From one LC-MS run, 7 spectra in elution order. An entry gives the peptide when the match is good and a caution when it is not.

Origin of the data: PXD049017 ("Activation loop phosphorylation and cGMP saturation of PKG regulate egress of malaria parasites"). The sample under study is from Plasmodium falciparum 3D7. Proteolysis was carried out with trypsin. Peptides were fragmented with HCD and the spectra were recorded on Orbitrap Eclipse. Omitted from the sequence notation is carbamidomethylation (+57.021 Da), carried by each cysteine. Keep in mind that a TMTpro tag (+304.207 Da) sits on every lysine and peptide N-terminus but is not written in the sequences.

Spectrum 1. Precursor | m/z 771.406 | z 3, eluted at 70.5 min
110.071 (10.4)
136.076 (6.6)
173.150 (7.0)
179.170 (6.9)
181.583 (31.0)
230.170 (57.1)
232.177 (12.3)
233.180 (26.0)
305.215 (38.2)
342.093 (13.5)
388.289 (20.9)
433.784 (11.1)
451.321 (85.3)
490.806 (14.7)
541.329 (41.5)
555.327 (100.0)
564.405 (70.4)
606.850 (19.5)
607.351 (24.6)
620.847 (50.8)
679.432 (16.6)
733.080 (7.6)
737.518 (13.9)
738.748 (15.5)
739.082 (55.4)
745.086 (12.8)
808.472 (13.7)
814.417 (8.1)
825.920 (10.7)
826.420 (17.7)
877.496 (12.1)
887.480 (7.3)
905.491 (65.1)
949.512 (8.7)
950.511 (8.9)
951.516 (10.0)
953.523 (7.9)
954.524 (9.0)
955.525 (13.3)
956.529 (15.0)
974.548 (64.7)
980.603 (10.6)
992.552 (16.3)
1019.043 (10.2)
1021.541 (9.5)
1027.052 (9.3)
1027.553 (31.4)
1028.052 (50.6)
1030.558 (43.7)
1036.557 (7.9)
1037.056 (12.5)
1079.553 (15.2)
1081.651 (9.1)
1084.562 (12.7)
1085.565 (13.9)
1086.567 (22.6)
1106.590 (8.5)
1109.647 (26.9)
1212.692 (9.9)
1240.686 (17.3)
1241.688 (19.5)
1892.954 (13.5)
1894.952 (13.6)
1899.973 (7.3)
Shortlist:
1) KENEMPS[+79.9663]EDLK (almost certain, 99%)
Calculated mass: 2311.1953 Da | Protein match: RNA helicase (PF3D7_1459000, Q8IKP1) | Protein positions: 162-172 | Taxon: Plasmodium falciparum
Fragment matches:
ion	m/z
b4++	555.33
y1	451.32
y2	564.41
y6-H3PO4	974.55
b5++	620.85
whole tag	305.22
b4	1109.65
b5 13C	1241.69
b9-H3PO4++ 13C	826.42
b5	1240.69
y3	679.43
prec-H3PO4+++	738.75
b3++	490.81
b1	737.52
y4	808.47
y5-H3PO4	877.50
b2++	433.78
b9-H3PO4++	825.92
b3	980.60
a5	1212.69
a4	1081.65

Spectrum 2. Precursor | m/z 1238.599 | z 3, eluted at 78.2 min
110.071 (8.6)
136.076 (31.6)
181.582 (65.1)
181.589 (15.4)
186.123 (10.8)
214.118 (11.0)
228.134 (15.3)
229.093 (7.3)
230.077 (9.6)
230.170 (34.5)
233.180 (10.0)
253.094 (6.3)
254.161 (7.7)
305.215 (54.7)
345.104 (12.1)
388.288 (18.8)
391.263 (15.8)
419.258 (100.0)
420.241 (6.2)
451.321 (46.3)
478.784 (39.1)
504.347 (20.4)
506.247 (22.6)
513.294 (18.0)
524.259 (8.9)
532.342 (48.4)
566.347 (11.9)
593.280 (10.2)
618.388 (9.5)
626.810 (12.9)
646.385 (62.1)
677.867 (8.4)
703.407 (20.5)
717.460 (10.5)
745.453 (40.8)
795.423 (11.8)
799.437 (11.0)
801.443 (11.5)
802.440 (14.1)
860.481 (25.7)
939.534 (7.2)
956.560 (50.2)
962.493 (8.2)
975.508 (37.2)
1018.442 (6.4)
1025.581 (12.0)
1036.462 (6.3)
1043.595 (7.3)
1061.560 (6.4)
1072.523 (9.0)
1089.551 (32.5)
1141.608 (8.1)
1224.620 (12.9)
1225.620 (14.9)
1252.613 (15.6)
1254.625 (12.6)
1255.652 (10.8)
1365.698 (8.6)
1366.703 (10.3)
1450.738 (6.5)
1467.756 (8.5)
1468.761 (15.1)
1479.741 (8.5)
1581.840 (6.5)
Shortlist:
1) NINVDDNYINVDNNNINVNDS[+79.9663]PRHDK (almost certain, 99%)
Calculated mass: 3712.7728 Da | Protein match: Uncharacterized protein (PF3D7_1121100, Q8IIF6) | Protein positions: 525-550 | Taxon: Plasmodium falciparum
Fragment matches:
ion	m/z
b1	419.26
b3	646.39
whole tag	305.22
y5	956.56
b2	532.34
y1	451.32
b4	745.45
y5++	478.78
b6	975.51
b7	1089.55
Imm-Y	136.08
b5	860.48
internal PRHD	506.25
y3	703.41
a2	504.35
y6-H3PO4++	513.29
a1	391.26
b8	1252.61
internal IN	228.13
y10-H3PO4 13C	1468.76
a8 13C	1225.62
a8	1224.62
internal DDN	345.10
y6-H3PO4	1025.58
y2	566.35
internal NV	214.12
internal NV-CO	186.12
a4	717.46
b9 13C	1366.70
internal DN	230.08
a3	618.39
b7-NH3	1072.52
Imm-H	110.07
b9	1365.70
b10	1479.74
y10-H3PO4	1467.76
internal PR	254.16
internal NN	229.09
y5-NH3	939.53
a7	1061.56
internal HD	253.09

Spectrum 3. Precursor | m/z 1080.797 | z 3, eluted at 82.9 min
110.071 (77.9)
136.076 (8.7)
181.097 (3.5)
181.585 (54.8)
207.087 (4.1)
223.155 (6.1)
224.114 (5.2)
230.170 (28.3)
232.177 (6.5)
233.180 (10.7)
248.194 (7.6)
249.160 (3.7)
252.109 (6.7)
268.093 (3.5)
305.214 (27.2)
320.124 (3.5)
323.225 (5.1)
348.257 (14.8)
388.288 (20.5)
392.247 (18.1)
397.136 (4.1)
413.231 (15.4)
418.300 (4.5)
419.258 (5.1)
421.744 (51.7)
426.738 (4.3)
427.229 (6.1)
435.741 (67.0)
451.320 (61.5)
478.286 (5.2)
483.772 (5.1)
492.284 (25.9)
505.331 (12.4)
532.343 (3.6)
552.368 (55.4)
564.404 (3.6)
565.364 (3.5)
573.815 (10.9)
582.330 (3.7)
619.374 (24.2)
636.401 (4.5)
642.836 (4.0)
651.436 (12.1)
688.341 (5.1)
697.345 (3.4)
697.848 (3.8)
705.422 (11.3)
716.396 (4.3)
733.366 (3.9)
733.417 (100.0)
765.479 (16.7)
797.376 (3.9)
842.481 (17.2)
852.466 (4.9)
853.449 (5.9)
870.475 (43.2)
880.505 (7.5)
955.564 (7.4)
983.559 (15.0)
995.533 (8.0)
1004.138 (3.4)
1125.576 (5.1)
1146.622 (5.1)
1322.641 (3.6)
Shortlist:
1) SLNNHIYCS[+79.9663]MSES[+79.9663]EEDDNVTK (more likely than not, 70%)
2) SLNNHIYCSMS[+79.9663]ES[+79.9663]EEDDNVTK (less likely, 25%)
Protein match: Uncharacterized protein (PF3D7_1025900, A0A143ZYA5) | Protein positions: 1125-1145 | Taxon: Plasmodium falciparum
Fragment matches for the leading candidate:
ion	m/z
b4	733.42
Imm-H	110.07
b5++	435.74
y1	451.32
y2	552.37
b5	870.48
whole tag	305.21
b6++	492.28
b3	619.37
b1	392.25
a5	842.48
y4	765.48
b6	983.56
b2	505.33
y3	651.44
a4	705.42
b7++	573.82
Imm-Y	136.08
y6	995.53
y5	880.51
a6	955.56
internal NH	252.11
b5-NH3++	427.23
b5-NH3	853.45
internal NH-CO	224.11
b7	1146.62
b6-NH3++	483.77
b9-H3PO4++	688.34
b5-H2O	852.47
b5-H2O++	426.74
b4-NH3	716.40
b11-H3PO4++	797.38
y9-H3PO4	1322.64

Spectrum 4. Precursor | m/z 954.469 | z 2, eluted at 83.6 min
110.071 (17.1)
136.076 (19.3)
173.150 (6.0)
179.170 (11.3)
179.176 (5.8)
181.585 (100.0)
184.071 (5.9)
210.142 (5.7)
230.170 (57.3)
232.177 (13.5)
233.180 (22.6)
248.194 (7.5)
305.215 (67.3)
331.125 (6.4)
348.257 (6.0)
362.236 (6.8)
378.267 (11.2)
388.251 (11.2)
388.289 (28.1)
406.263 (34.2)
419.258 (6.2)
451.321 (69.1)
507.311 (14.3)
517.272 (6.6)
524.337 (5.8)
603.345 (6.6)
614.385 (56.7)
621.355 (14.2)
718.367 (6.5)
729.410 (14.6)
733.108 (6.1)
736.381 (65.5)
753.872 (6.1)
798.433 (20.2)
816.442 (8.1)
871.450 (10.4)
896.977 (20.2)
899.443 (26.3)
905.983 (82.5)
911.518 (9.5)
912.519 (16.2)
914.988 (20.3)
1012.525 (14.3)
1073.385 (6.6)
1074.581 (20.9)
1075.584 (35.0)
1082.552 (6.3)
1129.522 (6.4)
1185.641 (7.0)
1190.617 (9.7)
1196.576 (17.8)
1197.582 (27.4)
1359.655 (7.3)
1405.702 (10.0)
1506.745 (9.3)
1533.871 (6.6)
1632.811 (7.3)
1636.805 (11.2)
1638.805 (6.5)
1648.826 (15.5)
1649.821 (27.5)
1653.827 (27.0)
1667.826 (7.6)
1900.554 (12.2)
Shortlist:
1) TTNDYLS[+79.9663]DYK (almost certain, 99%)
Calculated mass: 1906.9211 Da | Protein match: Uncharacterized protein (PF3D7_1138700, Q8IHX8) | Protein positions: 1454-1463 | Taxon: Plasmodium falciparum
Fragment matches:
ion	m/z
y1	451.32
whole tag	305.22
b4	736.38
y2	614.39
b1	406.26
b5	899.44
y6-H3PO4	1074.58
y4-H3PO4	798.43
Imm-Y	136.08
b8-H3PO4	1196.58
y3	729.41
b2	507.31
b6	1012.53
b3	621.36
a1	378.27
a5	871.45
y5-H3PO4	911.52
b3-H2O	603.35
b4-H2O	718.37
internal TND	331.13

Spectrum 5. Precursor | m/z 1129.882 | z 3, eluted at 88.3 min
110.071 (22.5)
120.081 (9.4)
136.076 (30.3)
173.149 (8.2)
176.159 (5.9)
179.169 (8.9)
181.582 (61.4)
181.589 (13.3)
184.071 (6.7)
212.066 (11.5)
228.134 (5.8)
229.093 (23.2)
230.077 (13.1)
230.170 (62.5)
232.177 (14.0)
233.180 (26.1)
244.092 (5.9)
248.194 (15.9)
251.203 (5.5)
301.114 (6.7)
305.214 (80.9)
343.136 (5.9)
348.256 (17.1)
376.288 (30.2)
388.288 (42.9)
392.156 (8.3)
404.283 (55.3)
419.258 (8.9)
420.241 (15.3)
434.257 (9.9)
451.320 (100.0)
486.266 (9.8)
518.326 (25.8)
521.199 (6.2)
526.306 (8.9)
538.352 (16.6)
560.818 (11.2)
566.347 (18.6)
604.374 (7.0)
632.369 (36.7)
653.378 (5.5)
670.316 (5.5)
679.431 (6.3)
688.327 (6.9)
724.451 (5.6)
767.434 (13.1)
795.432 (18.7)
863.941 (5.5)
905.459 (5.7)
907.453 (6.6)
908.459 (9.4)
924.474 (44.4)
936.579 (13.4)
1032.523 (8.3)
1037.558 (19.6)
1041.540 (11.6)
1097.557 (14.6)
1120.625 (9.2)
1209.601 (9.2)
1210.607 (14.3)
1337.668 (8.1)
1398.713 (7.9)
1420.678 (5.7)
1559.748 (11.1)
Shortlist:
1) VNNYEIGDGAINNNVYDS[+79.9663]DRTIDK (almost certain, 99%)
Calculated mass: 3386.6277 Da | Protein match: VPS13 domain-containing protein, putative (PF3D7_1346400, C0H5H6) | Protein positions: 2415-2438 | Taxon: Plasmodium falciparum
Fragment matches:
ion	m/z
y1	451.32
whole tag	305.21
b1	404.28
b5	924.47
b3	632.37
Imm-Y	136.08
a1	376.29
b2	518.33
internal NN	229.09
b6	1037.56
b4	795.43
y2	566.35
y5	936.58
internal GDG	230.08
a4	767.43
y7-H3PO4++	560.82
internal DRTI	486.27
b8	1209.60
y7-H3PO4	1120.63
y6++	526.31
internal NNY	392.16
b10	1337.67
y9-H3PO4	1398.71
a3	604.37
internal GDGA	301.11
b5-NH3	907.45
y3	679.43
internal NNYE	521.20
internal NNN	343.14
internal DGA	244.09
internal IN	228.13

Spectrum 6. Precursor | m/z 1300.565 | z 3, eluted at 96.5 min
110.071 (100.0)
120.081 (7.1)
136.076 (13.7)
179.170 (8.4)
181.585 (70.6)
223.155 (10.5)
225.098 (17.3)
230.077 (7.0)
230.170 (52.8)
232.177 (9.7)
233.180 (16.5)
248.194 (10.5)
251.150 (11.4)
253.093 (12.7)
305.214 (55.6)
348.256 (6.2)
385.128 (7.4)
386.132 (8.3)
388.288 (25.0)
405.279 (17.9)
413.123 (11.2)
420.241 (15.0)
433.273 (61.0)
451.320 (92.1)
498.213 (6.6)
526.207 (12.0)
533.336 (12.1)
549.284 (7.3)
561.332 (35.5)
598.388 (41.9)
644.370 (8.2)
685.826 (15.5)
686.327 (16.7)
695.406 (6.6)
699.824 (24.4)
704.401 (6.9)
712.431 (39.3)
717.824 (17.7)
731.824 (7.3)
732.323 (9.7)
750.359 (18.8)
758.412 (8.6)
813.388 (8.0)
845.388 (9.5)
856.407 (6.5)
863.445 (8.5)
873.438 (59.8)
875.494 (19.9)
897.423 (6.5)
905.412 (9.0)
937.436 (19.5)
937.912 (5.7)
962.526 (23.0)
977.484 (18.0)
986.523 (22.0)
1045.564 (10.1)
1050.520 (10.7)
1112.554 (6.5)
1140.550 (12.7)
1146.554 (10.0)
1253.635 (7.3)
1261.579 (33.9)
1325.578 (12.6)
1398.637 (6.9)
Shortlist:
1) QQM[+15.9949]NDICDHINSDS[+79.9663]FIEDNNM[+15.9949]SYNFK (about even, 45%)
2) QQM[+15.9949]NDICDHINS[+79.9663]DSFIEDNNM[+15.9949]SYNFK (about even, 45%)
Protein match: Phosphopantetheine adenylyltransferase, putative (PF3D7_0704700, Q8IC23) | Protein positions: 964-989 | Taxon: Plasmodium falciparum
Fragment matches for the leading candidate:
ion	m/z
Imm-H	110.07
y1	451.32
b1	433.27
b5-CH4SO	873.44
whole tag	305.21
y2	598.39
y3	712.43
b2	561.33
b8-CH4SO	1261.58
y5	962.53
b6-CH4SO	986.52
y4	875.49
b5	937.44
a1	405.28
internal DH-CO	225.10
Imm-Y	136.08
internal DH	253.09
b8	1325.58
a2	533.34
internal ICDH	526.21
internal HI	251.15
internal CDH	413.12
b6	1050.52
internal HI-CO	223.16
y6-CH4SO	1045.56
b7-CH4SO	1146.55
b9++ 13C	732.32
b11++	845.39
b4-CH4SO	758.41
b3-CH4SO	644.37
b9++	731.82
Imm-F	120.08
internal ND	230.08
b9-CH4SO	1398.64
y3-NH3	695.41

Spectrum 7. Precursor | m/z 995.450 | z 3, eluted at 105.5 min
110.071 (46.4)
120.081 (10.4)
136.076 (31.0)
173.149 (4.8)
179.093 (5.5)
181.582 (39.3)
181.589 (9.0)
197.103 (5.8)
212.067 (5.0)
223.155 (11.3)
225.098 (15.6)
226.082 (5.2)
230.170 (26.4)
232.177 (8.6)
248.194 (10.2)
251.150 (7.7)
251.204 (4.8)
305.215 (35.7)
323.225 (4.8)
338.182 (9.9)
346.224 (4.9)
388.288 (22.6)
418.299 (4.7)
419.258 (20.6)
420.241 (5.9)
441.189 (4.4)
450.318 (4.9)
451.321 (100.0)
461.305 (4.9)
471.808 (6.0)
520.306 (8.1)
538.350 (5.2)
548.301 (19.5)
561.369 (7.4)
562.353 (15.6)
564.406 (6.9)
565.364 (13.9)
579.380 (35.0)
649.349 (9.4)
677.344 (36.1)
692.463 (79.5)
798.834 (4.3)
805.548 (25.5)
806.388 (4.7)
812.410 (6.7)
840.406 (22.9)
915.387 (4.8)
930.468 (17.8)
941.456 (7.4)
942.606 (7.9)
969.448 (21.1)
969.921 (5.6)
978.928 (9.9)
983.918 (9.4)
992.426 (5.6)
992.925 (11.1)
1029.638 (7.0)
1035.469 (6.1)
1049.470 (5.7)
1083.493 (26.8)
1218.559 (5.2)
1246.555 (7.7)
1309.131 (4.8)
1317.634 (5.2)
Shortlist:
1) NEEYENYS[+79.9663]NNS[+79.9663]FSHILQK (more likely than not, 80%)
2) NEEYENY[+79.9663]S[+79.9663]NNSFSHILQK (less likely, 5%)
3) NEEYENY[+79.9663]SNNS[+79.9663]FSHILQK (less likely, 5%)
Protein match: Spindle assembly abnormal protein 4, putative (PF3D7_1458500, Q8IKP6) | Protein positions: 311-328 | Taxon: Plasmodium falciparum
Fragment matches for the leading candidate:
ion	m/z
y1	451.32
y3	692.46
Imm-H	110.07
b3	677.34
whole tag	305.22
y2	579.38
Imm-Y	136.08
b6	1083.49
y4	805.55
b4	840.41
b5	969.45
b1	419.26
b2	548.30
y2-NH3	562.35
internal SH	225.10
internal HI-CO	223.16
Imm-F	120.08
internal SHI	338.18
a3	649.35
a2	520.31
y5	942.61
internal HI	251.15
b7	1246.56
a5	941.46
y2-H2O	561.37
y6	1029.64
a4	812.41
y5++	471.81
internal SH-CO	197.10
a7	1218.56